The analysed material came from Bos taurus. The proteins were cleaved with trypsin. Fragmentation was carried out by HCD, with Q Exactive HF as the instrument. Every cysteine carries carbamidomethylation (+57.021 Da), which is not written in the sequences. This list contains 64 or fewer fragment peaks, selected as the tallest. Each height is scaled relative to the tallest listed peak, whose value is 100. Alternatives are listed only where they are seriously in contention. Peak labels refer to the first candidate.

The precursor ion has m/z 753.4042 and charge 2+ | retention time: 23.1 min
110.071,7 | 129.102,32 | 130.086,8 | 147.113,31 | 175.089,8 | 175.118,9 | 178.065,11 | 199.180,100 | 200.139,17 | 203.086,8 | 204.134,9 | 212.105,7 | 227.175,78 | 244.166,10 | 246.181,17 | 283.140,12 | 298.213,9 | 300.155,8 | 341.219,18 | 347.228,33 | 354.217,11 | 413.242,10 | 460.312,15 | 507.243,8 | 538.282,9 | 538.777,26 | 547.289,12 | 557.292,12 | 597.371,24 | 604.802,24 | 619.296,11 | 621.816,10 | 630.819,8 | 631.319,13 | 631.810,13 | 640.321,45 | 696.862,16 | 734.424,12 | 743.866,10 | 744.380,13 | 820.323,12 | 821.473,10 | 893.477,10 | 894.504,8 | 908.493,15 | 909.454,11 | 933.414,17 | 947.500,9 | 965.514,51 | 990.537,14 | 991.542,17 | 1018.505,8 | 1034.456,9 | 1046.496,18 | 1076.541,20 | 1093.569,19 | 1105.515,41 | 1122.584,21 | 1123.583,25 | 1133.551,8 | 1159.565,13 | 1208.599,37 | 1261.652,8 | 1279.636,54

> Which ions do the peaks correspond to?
{"147.113": "y1 +K", "246.181": "y2 +V", "347.228": "y3 +T", "460.312": "y4 +I", "597.371": "y5 +H", "734.424": "y6 +H", "821.473": "y7 +S", "908.493": "y8 +S", "965.514": "y9 +G", "1093.569": "y10 +Q", "547.289": "y10^2+", "1208.599": "y11 +D", "604.802": "y11^2+", "1279.636": "y12 +A", "640.321": "y12^2+", "696.862": "y13^2+ +L", "227.175": "b2 +LL", "298.213": "b3 +A", "413.242": "b4 +D", "1046.496": "b10", "630.819": "b12^2+ +IT", "129.102": "y1-H2O", "130.086": "y1-NH3", "947.500": "y9-H2O", "1076.541": "y10-NH3", "538.282": "y10-H2O^2+", "538.777": "y10-NH3^2+", "631.319": "y12-H2O^2+", "631.810": "y12-NH3^2+", "621.816": "b12-H2O^2+", "199.180": "a2", "1018.505": "a10", "300.155": "int. LAD", "110.071": "H immonium"}

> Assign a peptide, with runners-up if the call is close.
LLADQGSSHHITVK (confidence 0.99)

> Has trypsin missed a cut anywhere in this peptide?
No missed cleavages.